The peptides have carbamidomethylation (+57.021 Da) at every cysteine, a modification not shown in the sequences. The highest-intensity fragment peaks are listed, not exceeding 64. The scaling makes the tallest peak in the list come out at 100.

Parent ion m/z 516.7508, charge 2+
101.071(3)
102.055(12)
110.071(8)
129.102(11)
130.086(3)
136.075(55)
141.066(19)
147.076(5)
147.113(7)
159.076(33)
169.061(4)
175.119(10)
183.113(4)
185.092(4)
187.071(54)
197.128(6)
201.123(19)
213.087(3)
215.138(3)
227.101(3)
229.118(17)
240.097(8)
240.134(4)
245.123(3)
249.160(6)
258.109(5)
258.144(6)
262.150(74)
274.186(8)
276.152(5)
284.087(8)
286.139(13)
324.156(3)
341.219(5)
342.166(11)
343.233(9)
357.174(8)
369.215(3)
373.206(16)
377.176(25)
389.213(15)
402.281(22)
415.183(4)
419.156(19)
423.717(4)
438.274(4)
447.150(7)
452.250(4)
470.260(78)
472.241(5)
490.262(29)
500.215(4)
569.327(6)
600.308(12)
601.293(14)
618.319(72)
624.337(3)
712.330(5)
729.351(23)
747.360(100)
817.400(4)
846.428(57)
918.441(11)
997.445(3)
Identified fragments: 175.119 is y1, 262.150 is y2, 377.176 is y3, 490.262 is y4, 618.319 is y5, 747.360 is y6, 846.428 is y7, 423.717 is y7(2+), 187.071 is b2, 286.139 is b3, 415.183 is b4, 245.123 is y2-NH3, 600.308 is y5-H2O, 601.293 is y5-NH3, 729.351 is y6-H2O, 169.061 is b2-H2O, 159.076 is a2, 258.144 is a3, 201.123 is int EV-CO, 229.118 is int EV, 240.097 is int EQ-H2O, 258.109 is int EQ, 357.174 is int VEQ, 470.260 is int VEQL, 101.071 is Q immonium, 102.055 is E immonium
Ranked matches:
1. GEVEQLDSR (0.99)
Monoisotopic mass: 1031.4884 Da
Precursor mass error: -1.3 ppm
Matched intensity: 68%
Bond coverage: 7 of 8
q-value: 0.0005
Order not shown by the fragments: G1-E2

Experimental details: Proteolysis was carried out with trypsin. Instrument: Orbitrap Fusion Lumos.